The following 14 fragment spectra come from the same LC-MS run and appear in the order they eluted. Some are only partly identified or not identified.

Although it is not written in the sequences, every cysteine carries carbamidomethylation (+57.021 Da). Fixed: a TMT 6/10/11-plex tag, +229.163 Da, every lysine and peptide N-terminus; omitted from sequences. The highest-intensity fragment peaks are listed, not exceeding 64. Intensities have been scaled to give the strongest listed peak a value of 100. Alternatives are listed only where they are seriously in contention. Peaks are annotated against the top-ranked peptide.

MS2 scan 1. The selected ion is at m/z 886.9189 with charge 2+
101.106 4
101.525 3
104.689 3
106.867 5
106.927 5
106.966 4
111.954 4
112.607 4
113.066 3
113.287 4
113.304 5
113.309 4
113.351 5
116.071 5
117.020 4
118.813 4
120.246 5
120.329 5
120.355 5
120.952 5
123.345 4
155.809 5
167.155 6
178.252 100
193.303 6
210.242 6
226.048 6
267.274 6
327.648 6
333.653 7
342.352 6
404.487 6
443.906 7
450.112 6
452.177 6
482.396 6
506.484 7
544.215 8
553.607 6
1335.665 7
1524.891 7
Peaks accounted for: no ion series assigned
Peptide: unidentified

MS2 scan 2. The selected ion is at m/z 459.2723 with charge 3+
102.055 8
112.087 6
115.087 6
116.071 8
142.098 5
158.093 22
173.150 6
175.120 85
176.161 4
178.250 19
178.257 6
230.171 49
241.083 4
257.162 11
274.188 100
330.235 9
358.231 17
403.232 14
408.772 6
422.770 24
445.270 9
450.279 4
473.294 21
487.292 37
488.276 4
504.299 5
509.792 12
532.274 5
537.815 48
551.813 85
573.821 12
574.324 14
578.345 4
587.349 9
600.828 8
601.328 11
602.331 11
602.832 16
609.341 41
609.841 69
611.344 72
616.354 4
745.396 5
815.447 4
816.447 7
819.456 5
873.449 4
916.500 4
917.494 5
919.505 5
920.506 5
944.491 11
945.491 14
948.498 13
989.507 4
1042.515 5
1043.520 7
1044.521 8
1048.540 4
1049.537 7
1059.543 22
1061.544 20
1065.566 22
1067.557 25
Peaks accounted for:
175.120 → y1
274.188 → y2
403.232 → y3
532.274 → y4
445.270 → y5(2+)
509.792 → y6(2+)
358.231 → b1
422.770 → b3(2+)
487.292 → b4(2+)
551.813 → b5(2+)
158.093 → y1-NH3
257.162 → y2-NH3
330.235 → a1
616.354 → EKE internal
745.396 → EKEE internal
102.055 → immonium E
112.087 → immonium R-NH3
230.171 → intact tag
Peptide: QEKEEVR [0.95]
Theoretical neutral mass: 1374.7873 Da; Precursor mass error: +5.7 ppm; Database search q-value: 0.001; Protein: ATP-dependent endonuclease of the OLD family-like protein (Dhaf_4449, B8FVQ2); Protein positions: 511-517

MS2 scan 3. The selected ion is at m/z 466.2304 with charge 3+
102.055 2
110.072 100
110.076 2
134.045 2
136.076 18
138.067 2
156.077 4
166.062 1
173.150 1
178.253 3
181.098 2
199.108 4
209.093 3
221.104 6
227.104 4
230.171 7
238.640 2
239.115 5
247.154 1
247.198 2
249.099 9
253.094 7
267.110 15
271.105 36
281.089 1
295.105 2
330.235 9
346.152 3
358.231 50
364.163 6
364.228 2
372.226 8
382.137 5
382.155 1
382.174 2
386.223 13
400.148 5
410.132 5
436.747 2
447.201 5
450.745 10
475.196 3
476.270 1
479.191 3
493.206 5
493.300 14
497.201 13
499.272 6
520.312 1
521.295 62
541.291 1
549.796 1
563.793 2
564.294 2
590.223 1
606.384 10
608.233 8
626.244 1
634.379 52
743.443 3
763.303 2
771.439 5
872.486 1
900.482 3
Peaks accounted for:
134.045 → y1
271.105 → y2
400.148 → y3
497.201 → y4
626.244 → y5
763.303 → y6
382.155 → y6(2+)
358.231 → b1
521.295 → b2
634.379 → b3
771.439 → b4
386.223 → b4(2+)
900.482 → b5
450.745 → b5(2+)
499.272 → b6(2+)
563.793 → b7(2+)
253.094 → y2-H2O
382.137 → y3-H2O
479.191 → y4-H2O
608.233 → y5-H2O
330.235 → a1
493.300 → a2
606.384 → a3
743.443 → a4
872.486 → a5
199.108 → EP-CO internal
209.093 → EP-H2O internal
227.104 → EP internal
239.115 → HE-CO internal
249.099 → HE-H2O internal
267.110 → HE internal
346.152 → HEP-H2O internal
364.163 → HEP internal
493.206 → HEPE internal
102.055 → immonium E
110.072 → immonium H
136.076 → immonium Y
230.171 → intact tag
564.294 → b7(2+) M+1
Peptide: QYLHEPEHD [0.99]
Theoretical neutral mass: 1395.6622 Da; Precursor mass error: +5.1 ppm; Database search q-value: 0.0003; Protein: RNA polymerase sigma factor (Dhaf_3442, B8FPM8); Protein positions: 253-261

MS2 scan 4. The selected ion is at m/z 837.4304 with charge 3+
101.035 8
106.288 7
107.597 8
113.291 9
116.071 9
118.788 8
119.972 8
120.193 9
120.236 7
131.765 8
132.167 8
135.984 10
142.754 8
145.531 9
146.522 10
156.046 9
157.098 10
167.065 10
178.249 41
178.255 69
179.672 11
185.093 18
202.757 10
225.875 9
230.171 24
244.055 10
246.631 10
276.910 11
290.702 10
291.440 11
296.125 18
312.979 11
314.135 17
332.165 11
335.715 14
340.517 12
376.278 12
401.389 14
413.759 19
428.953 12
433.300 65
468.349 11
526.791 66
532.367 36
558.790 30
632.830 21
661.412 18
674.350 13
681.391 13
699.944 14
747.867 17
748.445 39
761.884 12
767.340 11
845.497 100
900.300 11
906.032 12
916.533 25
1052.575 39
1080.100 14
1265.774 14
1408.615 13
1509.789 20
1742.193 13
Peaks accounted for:
376.278 → y1
433.300 → y2
532.367 → y3
661.412 → y4
748.445 → y5
845.497 → y6
916.533 → y7
558.790 → b8(2+)
681.391 → b4-NH3
1052.575 → b8-CH4SO
296.125 → PSE-H2O internal
314.135 → PSE internal
230.171 → intact tag
Peptide: TRPNM(ox)VGDM(ox)ETTAPSEVGK [0.90]
Theoretical neutral mass: 2509.2558 Da; Precursor mass error: +5.4 ppm; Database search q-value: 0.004; Protein: Filamentation induced by cAMP protein Fic (Dhaf_1819, B8FQH3); Protein positions: 120-138

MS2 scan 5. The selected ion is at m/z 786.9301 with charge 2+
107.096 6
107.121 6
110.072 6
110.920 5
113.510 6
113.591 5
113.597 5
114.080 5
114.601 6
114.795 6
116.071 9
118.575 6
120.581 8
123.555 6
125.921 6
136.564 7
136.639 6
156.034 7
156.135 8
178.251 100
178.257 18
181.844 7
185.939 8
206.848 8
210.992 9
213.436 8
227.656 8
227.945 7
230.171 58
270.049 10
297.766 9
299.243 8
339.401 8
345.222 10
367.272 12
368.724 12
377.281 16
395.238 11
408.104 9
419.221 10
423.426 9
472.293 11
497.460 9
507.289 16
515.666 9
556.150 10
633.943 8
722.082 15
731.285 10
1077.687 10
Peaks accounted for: no ion series assigned
Peptide: unknown

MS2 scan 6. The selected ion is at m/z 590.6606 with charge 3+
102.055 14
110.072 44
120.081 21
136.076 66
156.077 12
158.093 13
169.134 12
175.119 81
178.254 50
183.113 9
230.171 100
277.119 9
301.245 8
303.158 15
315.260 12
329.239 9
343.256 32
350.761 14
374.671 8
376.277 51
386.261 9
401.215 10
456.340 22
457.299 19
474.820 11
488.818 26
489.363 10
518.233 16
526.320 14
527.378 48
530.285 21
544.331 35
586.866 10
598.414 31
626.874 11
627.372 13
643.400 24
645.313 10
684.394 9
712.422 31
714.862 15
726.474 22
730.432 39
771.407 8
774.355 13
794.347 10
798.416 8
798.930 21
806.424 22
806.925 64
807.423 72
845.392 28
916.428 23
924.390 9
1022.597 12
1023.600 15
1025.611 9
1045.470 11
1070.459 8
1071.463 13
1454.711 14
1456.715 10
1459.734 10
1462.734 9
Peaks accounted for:
175.119 → y1
518.233 → y4
794.347 → y6
1070.459 → y8
343.256 → b1
350.761 → b2(2+)
488.818 → b4(2+)
626.874 → b6(2+)
158.093 → y1-NH3
315.260 → a1
102.055 → immonium E
120.081 → immonium F
230.171 → intact tag
627.372 → b6(2+) M+1
Peptide: LKFEFENNDR [0.65]
Probable second peptide in the scan: ILAAQEAAEDFHAR (3+), giving b2 456.340, b3 527.378, y4 530.285, b4 598.414, y5 645.313, b5 726.474, y6 774.355, y7 845.392, y8 916.428, y9 1045.470

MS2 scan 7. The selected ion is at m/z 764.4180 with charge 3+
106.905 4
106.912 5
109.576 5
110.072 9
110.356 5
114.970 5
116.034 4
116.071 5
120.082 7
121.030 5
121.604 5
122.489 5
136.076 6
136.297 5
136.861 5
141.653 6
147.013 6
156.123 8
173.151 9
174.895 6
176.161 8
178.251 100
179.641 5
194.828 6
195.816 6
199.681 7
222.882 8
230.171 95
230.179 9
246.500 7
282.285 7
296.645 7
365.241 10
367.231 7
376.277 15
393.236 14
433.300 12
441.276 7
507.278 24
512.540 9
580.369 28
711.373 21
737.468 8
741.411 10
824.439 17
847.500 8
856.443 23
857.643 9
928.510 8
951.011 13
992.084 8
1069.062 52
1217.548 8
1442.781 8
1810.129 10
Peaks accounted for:
376.277 → y1
433.300 → y2
580.369 → y3
824.439 → y5
741.411 → y10(2+)
393.236 → b1
507.278 → b2
711.373 → b4
856.443 → b12(2+)
365.241 → a1
120.082 → immonium F
136.076 → immonium Y
230.171 → intact tag
Peptide: YNGFVGAGKDEDFGK [0.99]
Theoretical neutral mass: 2290.2202 Da; Precursor mass error: +5.2 ppm; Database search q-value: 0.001; Protein: Fumarate reductase/succinate dehydrogenase flavoprotein domain protein (Dhaf_2507, B8FUC1); Protein positions: 483-497

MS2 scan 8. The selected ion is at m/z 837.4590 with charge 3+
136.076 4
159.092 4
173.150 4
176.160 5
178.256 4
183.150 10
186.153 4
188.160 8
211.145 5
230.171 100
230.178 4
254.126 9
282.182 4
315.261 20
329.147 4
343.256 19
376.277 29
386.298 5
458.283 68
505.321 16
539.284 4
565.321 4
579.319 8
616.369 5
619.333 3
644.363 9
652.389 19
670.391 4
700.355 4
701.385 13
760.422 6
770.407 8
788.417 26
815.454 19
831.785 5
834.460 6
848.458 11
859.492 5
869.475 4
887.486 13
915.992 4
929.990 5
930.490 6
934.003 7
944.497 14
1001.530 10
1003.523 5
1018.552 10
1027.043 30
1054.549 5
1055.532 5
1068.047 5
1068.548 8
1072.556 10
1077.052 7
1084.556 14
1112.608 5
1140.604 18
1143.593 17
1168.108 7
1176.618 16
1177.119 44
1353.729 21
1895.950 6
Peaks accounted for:
376.277 → y1
505.321 → y2
652.389 → y3
815.454 → y4
944.497 → y5
1072.556 → y6
1143.593 → y7
1353.729 → y9
934.003 → y14(2+)
1027.043 → y15(2+)
1084.556 → y16(2+)
343.256 → b1
458.283 → b2
644.363 → b3
701.385 → b4
788.417 → b5
887.486 → b6
1001.530 → b7
579.319 → b8(2+)
848.458 → b13(2+)
929.990 → b14(2+)
1003.523 → b15(2+)
1068.047 → b16(2+)
1054.549 → y6-H2O
1055.532 → y6-NH3
770.407 → b5-H2O
869.475 → b6-H2O
1140.604 → b8-NH3
619.333 → b9-NH3(2+)
315.261 → a1
616.369 → a3
760.422 → a5
859.492 → a6
831.785 → p-NH3(3+)
183.150 → PI-CO internal
211.145 → PI internal
282.182 → PIA internal
329.147 → AQE internal
539.284 → PIAQE internal
136.076 → immonium Y
159.092 → immonium W
230.171 → intact tag
930.490 → b14(2+) M+1
1068.548 → b16(2+) M+1
Peptide: IDWGSVNRPIAQEYFEK [0.99]
Theoretical neutral mass: 2509.3371 Da; Precursor mass error: +7.2 ppm; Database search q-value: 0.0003; Protein: Phosphoenolpyruvate carboxykinase (ATP) (pckA, B8FZX0); Protein positions: 59-75

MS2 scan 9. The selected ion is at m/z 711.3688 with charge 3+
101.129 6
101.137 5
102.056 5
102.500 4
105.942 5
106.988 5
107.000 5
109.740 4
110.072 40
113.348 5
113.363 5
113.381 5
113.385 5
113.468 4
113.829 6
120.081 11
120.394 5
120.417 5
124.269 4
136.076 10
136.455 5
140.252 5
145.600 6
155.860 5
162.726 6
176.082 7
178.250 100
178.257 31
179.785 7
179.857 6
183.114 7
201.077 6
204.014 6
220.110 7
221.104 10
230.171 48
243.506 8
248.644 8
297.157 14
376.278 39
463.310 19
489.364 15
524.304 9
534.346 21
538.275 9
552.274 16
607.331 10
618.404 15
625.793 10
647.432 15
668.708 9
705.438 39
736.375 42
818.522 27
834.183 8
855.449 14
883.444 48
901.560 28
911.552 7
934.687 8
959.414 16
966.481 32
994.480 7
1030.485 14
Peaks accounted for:
376.278 → y1
489.364 → y2
618.404 → y3
705.438 → y4
818.522 → y5
552.274 → y11(3+)
607.331 → b3
736.375 → b4
883.444 → b5
1030.485 → b6
901.560 → y6-CH4SO
966.481 → b6-CH4SO
855.449 → a5
102.056 → immonium E
110.072 → immonium H
120.081 → immonium F
230.171 → intact tag
Peptide: FTEEFM(ox)HM(ox)LSELK [0.99]
Theoretical neutral mass: 2131.0735 Da; Precursor mass error: +5.2 ppm; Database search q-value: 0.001; Protein: Polynucleotide adenylyltransferase region (Dhaf_3428, B8FPL4); Protein positions: 655-667

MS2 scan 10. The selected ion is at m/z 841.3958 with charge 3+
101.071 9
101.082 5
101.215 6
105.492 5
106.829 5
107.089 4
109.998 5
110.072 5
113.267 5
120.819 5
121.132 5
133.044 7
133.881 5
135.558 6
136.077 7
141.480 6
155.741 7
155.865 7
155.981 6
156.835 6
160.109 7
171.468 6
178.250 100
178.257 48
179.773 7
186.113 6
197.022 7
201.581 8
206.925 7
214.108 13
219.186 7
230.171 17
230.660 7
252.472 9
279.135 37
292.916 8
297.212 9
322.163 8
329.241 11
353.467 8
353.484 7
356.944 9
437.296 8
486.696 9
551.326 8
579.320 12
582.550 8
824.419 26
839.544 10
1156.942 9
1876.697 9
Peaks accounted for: no ion series assigned
Peptide: no peptide assigned

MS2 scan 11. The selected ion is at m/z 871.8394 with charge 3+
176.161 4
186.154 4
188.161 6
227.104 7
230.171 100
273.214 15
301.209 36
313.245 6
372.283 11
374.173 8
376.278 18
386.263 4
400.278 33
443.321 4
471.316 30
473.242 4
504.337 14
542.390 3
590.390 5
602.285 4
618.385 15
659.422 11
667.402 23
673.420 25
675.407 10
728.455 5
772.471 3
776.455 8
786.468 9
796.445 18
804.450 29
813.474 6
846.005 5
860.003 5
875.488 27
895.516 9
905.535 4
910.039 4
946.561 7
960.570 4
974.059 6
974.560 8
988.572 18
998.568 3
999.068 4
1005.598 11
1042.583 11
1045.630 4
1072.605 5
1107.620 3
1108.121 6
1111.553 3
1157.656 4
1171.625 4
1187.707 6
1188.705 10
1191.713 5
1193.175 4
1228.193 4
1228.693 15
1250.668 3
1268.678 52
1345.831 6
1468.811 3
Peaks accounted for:
376.278 → y1
504.337 → y2
667.402 → y3
796.445 → y4
895.516 → y5
1042.583 → y6
1171.625 → y7
1268.678 → y8
813.474 → y9(2+)
905.535 → y11(2+)
998.568 → y13(2+)
1107.620 → y15(2+)
301.209 → b1
400.278 → b2
471.316 → b3
618.385 → b4
675.407 → b5
804.450 → b6
875.488 → b7
988.572 → b8
1345.831 → b9
673.420 → b9(2+)
786.468 → b11(2+)
860.003 → b12(2+)
974.059 → b14(2+)
1250.668 → y8-H2O
273.214 → a1
372.283 → a2
443.321 → a3
590.390 → a4
776.455 → a6
960.570 → a8
227.104 → PE internal
374.173 → PEF internal
473.242 → PEFV internal
542.390 → ALK internal
602.285 → PEFVE internal
230.171 → intact tag
974.560 → b14(2+) M+1
999.068 → y13(2+) M+1
1108.121 → y15(2+) M+1
Peptide: AVAFGEALKPEFVEYQK [0.99]
Theoretical neutral mass: 2612.4823 Da; Precursor mass error: +5.4 ppm; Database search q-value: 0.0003; Protein: Serine hydroxymethyltransferase (glyA, B8FZ69); Protein positions: 271-287

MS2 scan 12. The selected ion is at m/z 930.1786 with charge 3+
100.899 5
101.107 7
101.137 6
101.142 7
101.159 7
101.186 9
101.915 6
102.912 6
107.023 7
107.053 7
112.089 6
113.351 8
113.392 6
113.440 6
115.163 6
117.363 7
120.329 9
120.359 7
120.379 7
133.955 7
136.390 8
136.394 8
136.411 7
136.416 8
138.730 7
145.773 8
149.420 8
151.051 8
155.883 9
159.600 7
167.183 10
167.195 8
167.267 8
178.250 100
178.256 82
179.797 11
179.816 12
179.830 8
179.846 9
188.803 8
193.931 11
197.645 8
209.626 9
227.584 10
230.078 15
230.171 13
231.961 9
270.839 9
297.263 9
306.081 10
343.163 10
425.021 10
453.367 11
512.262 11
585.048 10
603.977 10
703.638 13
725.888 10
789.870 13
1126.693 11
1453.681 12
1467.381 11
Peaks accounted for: no ion series assigned
Peptide: not identified

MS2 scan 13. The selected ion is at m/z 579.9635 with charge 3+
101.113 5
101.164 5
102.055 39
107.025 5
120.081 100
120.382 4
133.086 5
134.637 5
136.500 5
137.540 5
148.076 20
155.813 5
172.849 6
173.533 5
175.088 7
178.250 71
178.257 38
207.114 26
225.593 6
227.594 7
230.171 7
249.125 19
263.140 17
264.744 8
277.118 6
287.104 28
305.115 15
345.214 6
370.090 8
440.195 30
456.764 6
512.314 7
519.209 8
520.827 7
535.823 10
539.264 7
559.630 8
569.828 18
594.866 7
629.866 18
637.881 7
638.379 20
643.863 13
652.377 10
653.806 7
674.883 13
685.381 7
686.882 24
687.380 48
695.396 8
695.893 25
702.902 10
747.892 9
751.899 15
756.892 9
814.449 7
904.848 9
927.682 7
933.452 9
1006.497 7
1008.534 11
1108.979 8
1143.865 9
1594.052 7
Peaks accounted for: no ion series assigned
Peptide: no peptide assigned

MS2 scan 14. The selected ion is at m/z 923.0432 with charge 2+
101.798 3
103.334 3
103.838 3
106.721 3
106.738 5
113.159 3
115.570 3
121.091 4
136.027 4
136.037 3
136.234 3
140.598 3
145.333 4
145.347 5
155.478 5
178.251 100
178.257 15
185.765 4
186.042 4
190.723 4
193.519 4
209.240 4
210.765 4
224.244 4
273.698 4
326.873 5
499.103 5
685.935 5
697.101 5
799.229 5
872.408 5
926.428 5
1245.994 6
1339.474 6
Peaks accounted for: no ion series assigned
Peptide: unidentified

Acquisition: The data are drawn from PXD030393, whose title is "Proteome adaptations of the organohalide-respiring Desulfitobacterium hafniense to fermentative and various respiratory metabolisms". The sample derives from Desulfitobacterium hafniense DCB-2. Sample details: strain: DCB-2; material: cells; extract: OFF-Gel peptide fraction; fraction: 03. The protease used was trypsin. Peptides were fragmented with HCD and the spectra were recorded on Orbitrap Fusion Lumos.